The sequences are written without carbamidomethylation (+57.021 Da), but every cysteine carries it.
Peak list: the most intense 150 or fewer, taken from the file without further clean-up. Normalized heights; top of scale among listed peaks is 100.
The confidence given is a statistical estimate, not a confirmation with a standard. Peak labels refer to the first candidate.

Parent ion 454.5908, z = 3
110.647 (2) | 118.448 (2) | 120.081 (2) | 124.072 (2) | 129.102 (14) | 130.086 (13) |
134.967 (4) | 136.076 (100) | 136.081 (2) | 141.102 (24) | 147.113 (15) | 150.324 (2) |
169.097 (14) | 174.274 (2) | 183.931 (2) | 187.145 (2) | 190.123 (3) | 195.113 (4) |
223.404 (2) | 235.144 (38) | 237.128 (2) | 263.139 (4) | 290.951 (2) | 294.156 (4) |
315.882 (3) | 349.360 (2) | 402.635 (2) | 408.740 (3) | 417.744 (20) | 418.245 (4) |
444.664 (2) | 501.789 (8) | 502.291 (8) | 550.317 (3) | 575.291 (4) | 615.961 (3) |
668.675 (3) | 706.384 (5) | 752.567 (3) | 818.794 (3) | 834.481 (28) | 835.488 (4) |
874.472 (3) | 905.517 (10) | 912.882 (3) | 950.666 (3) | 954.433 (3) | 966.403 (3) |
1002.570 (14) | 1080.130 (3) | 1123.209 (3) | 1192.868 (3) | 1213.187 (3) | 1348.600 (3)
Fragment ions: y1-H2O at 129.10; y1-NH3 at 130.09; immonium Y at 136.08; PA-CO internal at 141.10; y1 at 147.11; PA internal at 169.10; PP internal at 195.11; a2 at 235.14; b2 at 263.14; y7-H2O(2+) at 408.74; y7(2+) at 417.74; y7(2+) isotope at 418.25; y9(2+) at 501.79; y9(2+) isotope at 502.29; y10(2+) at 550.32; PGRYT internal at 575.29; y7 at 834.48; y7 isotope at 835.49; y8 at 905.52; y9 at 1002.57
Hits:
#1 YVPPAPGRYTIK (prob. 0.90)
Error: +0.2 ppm
Intensity explained: 79%
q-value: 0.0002
Neutral mass: 1360.751 Da
Order not shown by the fragments: Y1-V2, P6-I11

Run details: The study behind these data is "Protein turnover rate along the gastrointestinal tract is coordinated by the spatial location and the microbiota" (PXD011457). The sample is from Mus musculus. Sample conditions: fraction: SAX fraction pH 11. The digestion used trypsin. MS/MS fragmentation: HCD.